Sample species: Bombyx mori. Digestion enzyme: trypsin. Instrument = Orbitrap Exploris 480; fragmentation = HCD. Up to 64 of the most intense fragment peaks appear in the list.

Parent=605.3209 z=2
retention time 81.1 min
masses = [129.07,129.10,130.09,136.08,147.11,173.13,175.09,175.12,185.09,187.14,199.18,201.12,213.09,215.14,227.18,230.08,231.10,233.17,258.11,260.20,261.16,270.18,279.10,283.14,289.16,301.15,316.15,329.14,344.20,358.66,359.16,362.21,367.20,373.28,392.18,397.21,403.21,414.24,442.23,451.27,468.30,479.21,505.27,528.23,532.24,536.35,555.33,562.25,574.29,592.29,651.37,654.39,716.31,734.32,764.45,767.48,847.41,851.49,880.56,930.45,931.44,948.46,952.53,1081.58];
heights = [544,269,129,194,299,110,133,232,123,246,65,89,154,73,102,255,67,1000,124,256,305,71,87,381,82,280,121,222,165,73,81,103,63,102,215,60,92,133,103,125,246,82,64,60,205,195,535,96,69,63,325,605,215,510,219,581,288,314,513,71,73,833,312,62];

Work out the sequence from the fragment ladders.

The 2+ precursor at m/z 605.3209 corresponds to a neutral mass of 1208.627 Da.

Stepping through the y ions from the C-terminus, beginning from water plus a proton (19.018):
y1 147.11: +128.09 = K
y2 260.20: +113.09 = L/I
y3 373.28: +113.08 = L/I
y4 536.35: +163.07 = Y
y5 651.37: +115.02 = D
y6 764.45: +113.08 = L/I
y7 851.49: +87.04 = S
y8 952.53: +101.04 = T
y9 1081.58: +129.05 = E
End of the y ladder to MH+: 128.05 = possibly Q, or A + G (order not shown)

b-ion series, N-terminus onward, starting at 1.007 (a proton):
b 129.07: +128.06 = possibly Q, or A + G (order not shown)
b 258.11: +129.04 = E
b 359.16: +101.05 = T

Putting the steps together: {128.06}ETSLDYLLK. This is not a full sequence. Each L may be isoleucine.

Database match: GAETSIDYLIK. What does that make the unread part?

128.06: GA, 128.059 by calculation
Total: 1208.629 Da calculated, 1208.627 Da from the precursor.

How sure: 99%
Fragment annotation: 129.07 -> b2, 651.37 -> y5, 851.49 -> y7, 952.53 -> y8, 147.11 -> y1, 129.10 -> y1-H2O, 260.20 -> y2, 764.45 -> y6, 392.18 -> IDY internal, 536.35 -> y4, 136.08 -> imm Y, 130.09 -> y1-NH3, 258.11 -> b3, 316.15 -> SID internal, 373.28 -> y3, 479.21 -> SIDY internal, 359.16 -> b4, 505.27 -> IDYL internal, 1081.58 -> y9